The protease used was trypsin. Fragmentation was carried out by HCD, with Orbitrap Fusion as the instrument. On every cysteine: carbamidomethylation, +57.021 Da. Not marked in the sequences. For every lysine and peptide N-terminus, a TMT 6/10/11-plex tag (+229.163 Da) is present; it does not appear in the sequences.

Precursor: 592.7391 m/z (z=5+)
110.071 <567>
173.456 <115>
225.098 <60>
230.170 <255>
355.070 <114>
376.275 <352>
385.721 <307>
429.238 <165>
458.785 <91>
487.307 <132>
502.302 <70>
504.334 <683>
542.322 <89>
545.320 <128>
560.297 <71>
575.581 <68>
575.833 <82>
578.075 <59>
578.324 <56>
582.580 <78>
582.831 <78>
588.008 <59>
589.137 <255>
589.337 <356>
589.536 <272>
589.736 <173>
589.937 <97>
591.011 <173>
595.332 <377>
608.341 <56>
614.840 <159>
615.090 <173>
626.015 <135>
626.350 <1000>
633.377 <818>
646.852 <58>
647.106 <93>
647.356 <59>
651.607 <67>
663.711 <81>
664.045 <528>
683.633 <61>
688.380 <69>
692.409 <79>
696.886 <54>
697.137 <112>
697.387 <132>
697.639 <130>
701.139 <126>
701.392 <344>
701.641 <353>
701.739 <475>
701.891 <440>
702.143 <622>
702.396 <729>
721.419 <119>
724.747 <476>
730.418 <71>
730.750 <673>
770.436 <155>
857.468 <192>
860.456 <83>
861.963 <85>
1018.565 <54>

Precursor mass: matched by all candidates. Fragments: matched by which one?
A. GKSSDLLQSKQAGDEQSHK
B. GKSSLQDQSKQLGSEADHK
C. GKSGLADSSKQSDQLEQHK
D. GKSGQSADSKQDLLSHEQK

D - GKSGQSADSKQDLLSHEQK.

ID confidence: 99%
Annotated peaks: 110.07: imm H; 225.10: SH internal; 230.17: cleaved tag; 376.28: y1; 385.72: y4++; 429.24: y5++; 458.79: b5++; 487.31: y2-NH3; 502.30: b6++; 504.33: y2; 542.32: y7++; 545.32: b10+++; 588.01: b11+++; 589.14: p-H2O^5; 589.34: p-NH3^5; 589.54: p-NH3^5 isotope; 589.74: p-NH3^5 2nd isotope; 589.94: p-NH3^5 3rd isotope; 591.01: y11+++; 595.33: b8++; 626.35: b12+++; 633.38: y3; 664.05: b13+++; 688.38: DSKQ internal; 701.74: b14+++; 730.75: b15+++; 770.44: y4; 857.47: y5